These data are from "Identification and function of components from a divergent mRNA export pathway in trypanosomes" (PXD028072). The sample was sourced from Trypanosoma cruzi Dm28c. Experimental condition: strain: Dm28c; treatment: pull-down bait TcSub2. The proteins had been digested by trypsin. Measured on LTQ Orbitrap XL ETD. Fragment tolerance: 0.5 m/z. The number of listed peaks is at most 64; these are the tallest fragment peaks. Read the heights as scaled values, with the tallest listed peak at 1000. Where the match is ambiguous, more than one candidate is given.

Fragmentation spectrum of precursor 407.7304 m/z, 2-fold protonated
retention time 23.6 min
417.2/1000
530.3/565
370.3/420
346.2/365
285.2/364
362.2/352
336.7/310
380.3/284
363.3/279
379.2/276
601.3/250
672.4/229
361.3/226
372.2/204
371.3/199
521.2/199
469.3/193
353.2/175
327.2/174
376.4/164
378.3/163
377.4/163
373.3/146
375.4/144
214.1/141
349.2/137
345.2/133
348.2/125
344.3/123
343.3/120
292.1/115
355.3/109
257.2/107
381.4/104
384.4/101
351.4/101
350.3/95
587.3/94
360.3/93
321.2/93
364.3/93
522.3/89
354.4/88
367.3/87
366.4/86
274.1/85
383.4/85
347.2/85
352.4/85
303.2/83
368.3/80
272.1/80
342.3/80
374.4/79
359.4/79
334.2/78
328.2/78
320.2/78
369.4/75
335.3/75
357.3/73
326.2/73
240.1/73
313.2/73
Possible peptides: {"AAAALANGR": 0.99}
Calculated monoisotopic mass: 813.4457 Da
Mass error: +0.7 ppm
Matched intensity: 36%
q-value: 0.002
Protein match: Uncharacterized protein (TCDM_01567, V5BYJ2)
Location: 299-307
Protein's organism: Trypanosoma cruzi
Fragment assignments:
417.2	y(4)
530.3	y(5)
346.2	y(3)
285.2	b(4)
336.7	y(7)++
380.3	b(5)-H2O
601.3	y(6)
672.4	y(7)
469.3	b(6)
214.1	b(3)
381.4	b(5)-H2O isotope